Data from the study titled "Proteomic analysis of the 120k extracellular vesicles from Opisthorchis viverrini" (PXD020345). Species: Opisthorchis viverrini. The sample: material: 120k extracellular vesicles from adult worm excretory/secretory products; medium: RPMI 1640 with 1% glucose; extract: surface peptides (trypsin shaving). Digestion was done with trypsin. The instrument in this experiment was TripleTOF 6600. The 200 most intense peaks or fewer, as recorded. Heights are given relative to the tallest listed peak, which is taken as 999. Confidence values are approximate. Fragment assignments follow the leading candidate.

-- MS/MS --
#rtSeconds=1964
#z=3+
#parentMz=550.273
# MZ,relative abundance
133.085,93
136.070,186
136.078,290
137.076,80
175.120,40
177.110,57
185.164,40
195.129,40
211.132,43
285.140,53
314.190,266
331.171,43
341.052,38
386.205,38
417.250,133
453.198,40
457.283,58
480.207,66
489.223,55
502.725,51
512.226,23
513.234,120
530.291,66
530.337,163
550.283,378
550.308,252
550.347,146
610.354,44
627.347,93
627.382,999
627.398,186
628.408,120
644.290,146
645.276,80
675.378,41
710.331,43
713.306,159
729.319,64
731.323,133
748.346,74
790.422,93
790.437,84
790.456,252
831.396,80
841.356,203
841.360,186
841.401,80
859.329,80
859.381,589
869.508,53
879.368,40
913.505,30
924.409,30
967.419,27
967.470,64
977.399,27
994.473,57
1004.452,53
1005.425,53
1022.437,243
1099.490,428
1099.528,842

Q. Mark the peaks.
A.
  175.12 y1 +R
  417.25 y3 +IE
  530.34 y4 +L
  627.38 y5 +P
  314.19 y5++
  790.44 y6 +Y
  285.14 b2 +FH
  644.29 b5 +IDM
  731.32 b6 +S
  859.38 b7 +Q
  1022.44 b8 +Y
  610.35 y5-NH3
  713.31 b6-H2O
  841.36 b7-H2O
  1004.45 b8-H2O
  1005.43 b8-NH3
  502.73 b8-H2O++
  550.28 p+++
  136.08 Y immonium

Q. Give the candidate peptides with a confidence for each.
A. FHIDMSQYPLIER
Estimated confidence: 99%
Competing matches: n/a

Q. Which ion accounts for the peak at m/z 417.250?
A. m/z 417.250 is assigned as y3, that is, the last 3 residues (IER), charge 1+.

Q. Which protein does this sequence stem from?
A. maleylacetoacetate isomerase (T265_10862, A0A074Z524), residues 169 to 181; the same sequence is also encoded elsewhere (other genes: 1).

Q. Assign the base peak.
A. m/z: 627.382 | Ion: y5 | Description: the last 5 residues (PLIER), charge 1+